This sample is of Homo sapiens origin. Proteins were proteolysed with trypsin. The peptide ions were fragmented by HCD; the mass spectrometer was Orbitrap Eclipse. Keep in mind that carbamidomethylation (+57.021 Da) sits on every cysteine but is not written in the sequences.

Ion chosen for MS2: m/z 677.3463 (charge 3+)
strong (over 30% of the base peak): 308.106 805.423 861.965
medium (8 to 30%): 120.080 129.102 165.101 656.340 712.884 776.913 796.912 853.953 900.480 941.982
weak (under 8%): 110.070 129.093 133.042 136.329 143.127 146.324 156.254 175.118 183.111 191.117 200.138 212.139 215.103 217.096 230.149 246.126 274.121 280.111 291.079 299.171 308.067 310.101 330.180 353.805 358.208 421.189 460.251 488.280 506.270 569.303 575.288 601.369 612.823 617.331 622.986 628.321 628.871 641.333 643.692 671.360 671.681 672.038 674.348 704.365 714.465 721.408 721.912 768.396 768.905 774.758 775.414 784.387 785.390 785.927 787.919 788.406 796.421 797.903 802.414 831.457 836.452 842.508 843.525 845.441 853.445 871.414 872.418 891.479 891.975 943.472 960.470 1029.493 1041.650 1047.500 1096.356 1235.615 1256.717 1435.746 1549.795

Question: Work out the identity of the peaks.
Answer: imm(H) 110.070, imm(F) 120.080, imm(C(cam)) 133.042, y1 175.118, int. CL-CO 246.126, int. CL 274.121, a2 280.111, int. LGQ 299.171, b2 308.106, b3 421.189, y4 488.280, y8^2 506.270, y10^2 612.823, y5 617.331, y16^3 628.321, y11^2 656.340, y12-NH3^2 704.365, y12^2 712.884, y13-NH3^2 768.396, y13-NH3^2 M+1 768.905, y13^2 776.913, y14-H2O^2 796.421, y14-NH3^2 796.912, y14^2 805.423, y15-NH3^2 853.445, y15-NH3^2 M+1 853.953, y15^2 861.965, y16^2 941.982

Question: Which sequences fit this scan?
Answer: FCLGQLSNVHRTEAIER (0.99)
Probable co-eluting peptide: NLHQSGFSLSGTQVDEGVR/3 at m/z 677.67, with y4 460.251, y6 674.348, y9 960.470, y10 1047.500